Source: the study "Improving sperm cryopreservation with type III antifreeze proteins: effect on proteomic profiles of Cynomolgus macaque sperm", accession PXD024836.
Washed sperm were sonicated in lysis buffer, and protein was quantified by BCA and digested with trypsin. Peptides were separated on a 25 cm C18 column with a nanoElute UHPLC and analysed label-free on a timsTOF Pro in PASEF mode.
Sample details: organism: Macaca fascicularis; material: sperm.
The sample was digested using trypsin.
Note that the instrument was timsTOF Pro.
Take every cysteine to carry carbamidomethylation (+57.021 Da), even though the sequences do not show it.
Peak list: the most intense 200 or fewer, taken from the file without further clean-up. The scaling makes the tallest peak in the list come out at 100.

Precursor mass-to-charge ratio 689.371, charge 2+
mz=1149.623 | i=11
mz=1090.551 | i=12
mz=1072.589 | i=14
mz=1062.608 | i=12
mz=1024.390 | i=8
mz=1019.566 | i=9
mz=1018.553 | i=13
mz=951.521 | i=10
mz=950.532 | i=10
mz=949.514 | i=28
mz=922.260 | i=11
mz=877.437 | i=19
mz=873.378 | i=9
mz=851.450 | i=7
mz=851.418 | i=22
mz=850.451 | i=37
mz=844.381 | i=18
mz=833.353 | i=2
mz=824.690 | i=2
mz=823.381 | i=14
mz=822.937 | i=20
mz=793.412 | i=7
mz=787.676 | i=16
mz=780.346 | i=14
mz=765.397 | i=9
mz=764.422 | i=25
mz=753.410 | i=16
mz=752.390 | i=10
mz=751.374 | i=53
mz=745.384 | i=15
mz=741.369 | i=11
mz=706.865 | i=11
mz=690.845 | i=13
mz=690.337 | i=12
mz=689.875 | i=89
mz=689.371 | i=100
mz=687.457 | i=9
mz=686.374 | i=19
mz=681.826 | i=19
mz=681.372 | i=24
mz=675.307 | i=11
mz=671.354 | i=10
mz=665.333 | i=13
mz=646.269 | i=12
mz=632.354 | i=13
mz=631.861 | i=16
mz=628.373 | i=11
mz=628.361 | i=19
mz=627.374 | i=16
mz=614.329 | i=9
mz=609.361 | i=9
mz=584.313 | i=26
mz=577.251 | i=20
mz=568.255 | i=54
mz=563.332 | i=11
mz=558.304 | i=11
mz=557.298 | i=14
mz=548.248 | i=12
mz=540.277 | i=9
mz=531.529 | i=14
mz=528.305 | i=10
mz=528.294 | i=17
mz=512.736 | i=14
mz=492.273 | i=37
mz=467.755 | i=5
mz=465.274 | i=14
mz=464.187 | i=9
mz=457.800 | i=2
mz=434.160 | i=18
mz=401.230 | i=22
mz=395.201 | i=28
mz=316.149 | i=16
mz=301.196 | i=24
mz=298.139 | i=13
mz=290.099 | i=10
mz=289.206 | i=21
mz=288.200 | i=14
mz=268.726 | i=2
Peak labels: 288.20 (y2 +LR) | 557.30 (y5 +PGD) | 614.33 (y6 +G) | 751.37 (y7 +H) | 850.45 (y8 +V) | 949.51 (y9 +V) | 1062.61 (y10 +L) | 1149.62 (y11 +S) | 631.86 (y12(2+) +L) | 316.15 (b3 +N[Deamidated]LS) | 528.31 (b5 +LV) | 627.37 (b6 +V) | 764.42 (b7 +H) | 1090.55 (b11) | 540.28 (y5-NH3) | 298.14 (b3-H2O) | 609.36 (b6-H2O) | 689.37 (parent(2+)) | 628.37 (b6 M+1) | 689.88 (parent(2+) M+1) | 851.45 (y8 M+1)
Best candidate: N[Deamidated]LSLVVHGPGDLR 75%; or N[Deamidated]LSLVVHGPGDIR 20%
These differ only by I and L, which have the same mass.